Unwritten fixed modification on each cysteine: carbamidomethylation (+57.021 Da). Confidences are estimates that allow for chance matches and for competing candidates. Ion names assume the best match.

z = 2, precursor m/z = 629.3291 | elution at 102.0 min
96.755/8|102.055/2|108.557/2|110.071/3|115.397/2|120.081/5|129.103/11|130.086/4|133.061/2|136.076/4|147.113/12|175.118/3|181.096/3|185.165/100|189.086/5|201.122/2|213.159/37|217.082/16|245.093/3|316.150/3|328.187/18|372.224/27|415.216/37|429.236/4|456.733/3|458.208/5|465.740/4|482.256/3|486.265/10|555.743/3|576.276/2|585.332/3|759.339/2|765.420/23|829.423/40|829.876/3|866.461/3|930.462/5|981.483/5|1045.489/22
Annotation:
| m/z | ion |
|---|---|
| 147.11 | y1+ |
| 372.22 | y4+ |
| 486.27 | y5+ |
| 585.33 | y6+ |
| 829.42 | y8+ |
| 415.22 | y8++ |
| 930.46 | y9+ |
| 465.74 | y9++ |
| 1045.49 | y10+ |
| 213.16 | b2+ |
| 328.19 | b3+ |
| 429.24 | b4+ |
| 129.10 | y1-H2O+ |
| 130.09 | y1-NH3+ |
| 201.12 | y2-NH3+ |
| 765.42 | y8-CH4SO+ |
| 456.73 | y9-H2O++ |
| 185.17 | a2+ |
| 189.09 | internal-DT-CO |
| 217.08 | internal-DT |
| 245.09 | internal-PM[Oxidation] |
| 316.15 | internal-VDT |
| 458.21 | internal-PM[Oxidation]VN |
Possible peptides:
- IVDTPM[Oxidation]VNPGAK [very strong, 99%]
Modifications: oxidation on M6; Residues whose order the peaks leave open: I1-V2, P5-M6, P9-A11

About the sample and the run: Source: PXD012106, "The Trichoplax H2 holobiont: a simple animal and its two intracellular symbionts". Organism: Trichoplax sp. H2. Sample details: material: whole animals. The proteins were cleaved with trypsin. Mass spectrometer Q Exactive, fragmentation HCD.